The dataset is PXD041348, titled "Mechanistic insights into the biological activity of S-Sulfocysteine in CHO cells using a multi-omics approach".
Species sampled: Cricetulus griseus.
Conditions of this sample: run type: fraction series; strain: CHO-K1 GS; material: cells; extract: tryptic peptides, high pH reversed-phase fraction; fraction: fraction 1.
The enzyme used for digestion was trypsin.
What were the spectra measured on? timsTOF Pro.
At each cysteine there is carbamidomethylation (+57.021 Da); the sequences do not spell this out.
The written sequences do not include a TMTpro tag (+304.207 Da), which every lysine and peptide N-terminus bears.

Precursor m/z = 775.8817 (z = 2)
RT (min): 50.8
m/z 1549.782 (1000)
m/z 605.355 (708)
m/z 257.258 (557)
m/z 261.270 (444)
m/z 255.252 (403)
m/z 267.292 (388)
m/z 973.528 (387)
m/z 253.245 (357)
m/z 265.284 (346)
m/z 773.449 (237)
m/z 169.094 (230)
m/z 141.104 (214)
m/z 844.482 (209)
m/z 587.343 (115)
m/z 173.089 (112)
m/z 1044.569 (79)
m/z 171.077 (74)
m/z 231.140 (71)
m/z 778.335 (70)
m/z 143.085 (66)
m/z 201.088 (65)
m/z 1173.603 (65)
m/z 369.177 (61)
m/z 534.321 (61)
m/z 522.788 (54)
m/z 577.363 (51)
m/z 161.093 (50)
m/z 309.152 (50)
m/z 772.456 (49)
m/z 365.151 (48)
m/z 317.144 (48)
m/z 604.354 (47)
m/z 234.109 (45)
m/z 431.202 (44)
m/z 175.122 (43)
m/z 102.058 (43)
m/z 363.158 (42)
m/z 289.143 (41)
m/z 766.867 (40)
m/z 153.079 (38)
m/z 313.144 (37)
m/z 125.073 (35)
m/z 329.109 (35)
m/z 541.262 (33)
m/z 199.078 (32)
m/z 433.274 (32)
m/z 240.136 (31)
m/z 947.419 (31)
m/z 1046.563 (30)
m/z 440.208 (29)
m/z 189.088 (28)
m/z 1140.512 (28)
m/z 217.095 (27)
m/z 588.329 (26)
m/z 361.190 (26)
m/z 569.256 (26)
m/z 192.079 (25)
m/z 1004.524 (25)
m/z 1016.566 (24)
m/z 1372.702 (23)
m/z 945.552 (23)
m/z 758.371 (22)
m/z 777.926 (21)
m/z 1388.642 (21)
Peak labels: 605.355 = b3+ | 973.528 = b7+ | 773.449 = b5+ | 844.482 = b6+ | 587.343 = b3-H2O+ | 1044.569 = b8+ | 1173.603 = b9+ | 369.177 = internal PAAE | 534.321 = b2+ | 577.363 = a3+ | 234.109 = y2+ | 433.274 = b1+ | 240.136 = internal APA | 588.329 = b3-NH3+ | 569.256 = internal PAAEAE | 1016.566 = a8+
Best hit: QTAPAAEAEGSTN
Probability correct: 99%
Mods: only the fixed ones | Molecular formula: C57[13C]7H104N16[15N]2O26 | Theoretical neutral mass: 1549.7545 Da | Matched intensity: 28% | Bonds covered: 9 of 12 | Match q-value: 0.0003 | Source protein: Alpha-taxilin (Txlna, G3H949) | Location: 36-48 | Species: Cricetulus griseus | Cleavage: one end was not made by the enzyme | Stretches of unproven order: P4-A5, G10-S11, T12-N13